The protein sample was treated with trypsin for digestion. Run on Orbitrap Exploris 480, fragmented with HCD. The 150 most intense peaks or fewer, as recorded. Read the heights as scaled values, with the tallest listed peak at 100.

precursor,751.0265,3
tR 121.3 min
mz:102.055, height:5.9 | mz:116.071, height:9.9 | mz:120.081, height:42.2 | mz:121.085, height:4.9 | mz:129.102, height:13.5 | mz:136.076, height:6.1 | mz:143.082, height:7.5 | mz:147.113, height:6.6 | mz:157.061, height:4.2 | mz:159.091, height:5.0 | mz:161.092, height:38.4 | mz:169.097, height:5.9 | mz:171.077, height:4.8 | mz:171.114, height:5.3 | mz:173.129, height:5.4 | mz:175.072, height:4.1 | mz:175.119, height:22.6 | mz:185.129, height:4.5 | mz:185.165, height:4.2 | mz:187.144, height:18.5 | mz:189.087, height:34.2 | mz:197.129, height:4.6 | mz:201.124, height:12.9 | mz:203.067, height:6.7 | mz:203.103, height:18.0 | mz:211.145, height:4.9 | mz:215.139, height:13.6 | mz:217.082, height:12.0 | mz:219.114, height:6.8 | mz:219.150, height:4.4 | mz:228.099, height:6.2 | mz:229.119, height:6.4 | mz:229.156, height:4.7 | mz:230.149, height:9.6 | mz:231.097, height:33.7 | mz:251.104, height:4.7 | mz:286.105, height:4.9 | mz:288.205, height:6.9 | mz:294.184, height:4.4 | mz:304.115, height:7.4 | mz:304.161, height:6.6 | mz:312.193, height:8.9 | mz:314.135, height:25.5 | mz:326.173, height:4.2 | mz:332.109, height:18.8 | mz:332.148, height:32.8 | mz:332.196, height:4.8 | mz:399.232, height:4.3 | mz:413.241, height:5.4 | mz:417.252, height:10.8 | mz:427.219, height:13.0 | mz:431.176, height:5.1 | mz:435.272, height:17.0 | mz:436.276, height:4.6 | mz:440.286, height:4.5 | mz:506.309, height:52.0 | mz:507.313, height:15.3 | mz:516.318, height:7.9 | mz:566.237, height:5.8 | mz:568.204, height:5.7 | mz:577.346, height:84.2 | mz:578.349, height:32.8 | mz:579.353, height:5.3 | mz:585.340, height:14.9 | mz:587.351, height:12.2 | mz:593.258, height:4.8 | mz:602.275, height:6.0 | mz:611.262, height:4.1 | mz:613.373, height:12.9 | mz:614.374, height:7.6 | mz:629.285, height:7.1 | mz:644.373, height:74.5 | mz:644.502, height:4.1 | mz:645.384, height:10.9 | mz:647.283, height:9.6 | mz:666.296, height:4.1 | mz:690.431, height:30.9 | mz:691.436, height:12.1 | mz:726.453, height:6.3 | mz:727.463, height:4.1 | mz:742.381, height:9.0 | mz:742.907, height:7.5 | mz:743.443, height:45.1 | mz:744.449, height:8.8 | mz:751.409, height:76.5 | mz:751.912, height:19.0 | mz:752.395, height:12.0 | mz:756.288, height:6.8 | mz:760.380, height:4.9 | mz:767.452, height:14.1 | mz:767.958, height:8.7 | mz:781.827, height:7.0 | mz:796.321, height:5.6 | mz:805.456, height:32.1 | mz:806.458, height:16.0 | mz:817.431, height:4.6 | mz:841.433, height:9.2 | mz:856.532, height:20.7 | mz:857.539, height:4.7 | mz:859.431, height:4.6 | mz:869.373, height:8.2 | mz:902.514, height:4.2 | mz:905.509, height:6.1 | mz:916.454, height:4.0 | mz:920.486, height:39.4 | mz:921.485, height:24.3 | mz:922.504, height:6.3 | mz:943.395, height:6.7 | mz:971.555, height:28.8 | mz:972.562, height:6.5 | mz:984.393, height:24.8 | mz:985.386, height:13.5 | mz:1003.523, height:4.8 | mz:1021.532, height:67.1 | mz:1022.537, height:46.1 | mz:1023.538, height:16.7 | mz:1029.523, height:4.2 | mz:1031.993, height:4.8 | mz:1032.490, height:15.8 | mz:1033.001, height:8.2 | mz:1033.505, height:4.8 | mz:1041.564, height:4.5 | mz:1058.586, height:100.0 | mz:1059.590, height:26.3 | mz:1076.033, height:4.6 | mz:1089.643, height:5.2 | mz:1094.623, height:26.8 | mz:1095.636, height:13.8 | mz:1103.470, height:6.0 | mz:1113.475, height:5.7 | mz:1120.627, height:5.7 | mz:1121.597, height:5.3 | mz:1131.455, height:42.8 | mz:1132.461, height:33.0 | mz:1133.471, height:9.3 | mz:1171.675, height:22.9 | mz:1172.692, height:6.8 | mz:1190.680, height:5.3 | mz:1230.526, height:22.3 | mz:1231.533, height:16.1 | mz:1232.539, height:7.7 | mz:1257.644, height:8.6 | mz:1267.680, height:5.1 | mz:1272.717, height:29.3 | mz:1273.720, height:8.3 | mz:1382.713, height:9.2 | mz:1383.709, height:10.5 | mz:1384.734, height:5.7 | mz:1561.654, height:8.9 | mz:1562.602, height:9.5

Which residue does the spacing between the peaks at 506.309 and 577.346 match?
Here the gap is 71.037, a match for alanine (A) with its residue mass of 71.037.

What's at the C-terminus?
That is arginine (R).

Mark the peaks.
175.12 y1 +R
288.21 y2 +L
435.27 y3 +F
506.31 y4 +A
577.35 y5 +A
690.43 y6 +L
805.46 y7 +D
920.49 y8 +D
1021.53 y9 +T
1267.68 y11 +FV
1382.71 y12 +D
1031.99 y18++
189.09 b2 +TS
756.29 b7
869.37 b8 +I
984.39 b9 +D
1131.46 b10 +F
566.24 b10++
1230.53 b11 +V
666.30 b12++ +T
1561.65 b14 +DD
1003.52 y9-H2O
171.08 b2-H2O
228.10 b3-H2O
161.09 a2
1103.47 a10
332.11 int. TDD
332.20 int. AFL
431.18 int. VTDD
102.06 immonium E
120.08 immonium F
121.09 immonium F iso1
436.28 y3 iso1
507.31 y4 iso1
578.35 y5 iso1
579.35 y5 iso2
691.44 y6 iso1
806.46 y7 iso1
921.49 y8 iso1
1022.54 y9 iso1
1023.54 y9 iso2
1132.46 b10 iso1
1133.47 b10 iso2
1231.53 b11 iso1
1232.54 b11 iso2
1383.71 y12 iso1

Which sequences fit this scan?
TSGEEDHIDFVTDDLAAFLR (90%)
Likely also present: TETISDLVGAVLER/2 at m/z 751.90, with b2 231.10, y2 304.16, b3 332.15, y4 516.32, y5 587.35, y6 644.37, y7 743.44, y8 856.53, y9 971.56, y10 1058.59, y11 1171.68, y12 1272.72